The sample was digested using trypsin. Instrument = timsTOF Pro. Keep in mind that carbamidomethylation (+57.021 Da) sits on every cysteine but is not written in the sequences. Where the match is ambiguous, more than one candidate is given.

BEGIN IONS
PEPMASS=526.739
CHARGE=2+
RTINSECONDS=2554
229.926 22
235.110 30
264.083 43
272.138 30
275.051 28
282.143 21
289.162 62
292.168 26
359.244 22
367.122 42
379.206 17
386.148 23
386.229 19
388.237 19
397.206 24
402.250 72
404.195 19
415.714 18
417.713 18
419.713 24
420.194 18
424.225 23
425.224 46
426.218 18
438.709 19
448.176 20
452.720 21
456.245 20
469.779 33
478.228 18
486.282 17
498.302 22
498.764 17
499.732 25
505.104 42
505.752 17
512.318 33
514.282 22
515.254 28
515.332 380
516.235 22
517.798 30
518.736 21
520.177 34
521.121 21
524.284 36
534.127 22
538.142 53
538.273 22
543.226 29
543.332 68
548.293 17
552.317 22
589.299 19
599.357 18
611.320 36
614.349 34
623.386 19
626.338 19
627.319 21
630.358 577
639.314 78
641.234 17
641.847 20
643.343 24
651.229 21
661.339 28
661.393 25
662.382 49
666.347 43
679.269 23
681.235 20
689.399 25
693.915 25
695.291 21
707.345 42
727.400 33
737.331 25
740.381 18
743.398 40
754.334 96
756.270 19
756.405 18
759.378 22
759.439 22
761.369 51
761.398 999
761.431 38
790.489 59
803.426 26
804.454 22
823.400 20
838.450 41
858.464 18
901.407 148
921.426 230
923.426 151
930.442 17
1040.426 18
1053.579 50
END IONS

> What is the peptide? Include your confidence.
{"MCMDLINR": "99%"}

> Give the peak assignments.
mz,ion
264.083,a2+
272.138,y2-NH3+
289.162,y2+
402.250,y3+
456.245,internal DLIN
498.302,y4-NH3+
515.332,y4+
538.142,b4+
630.358,y5+
651.229,b5+
743.398,y6-H2O+
761.398,y6+
921.426,y7+

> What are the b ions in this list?
b4 and b5.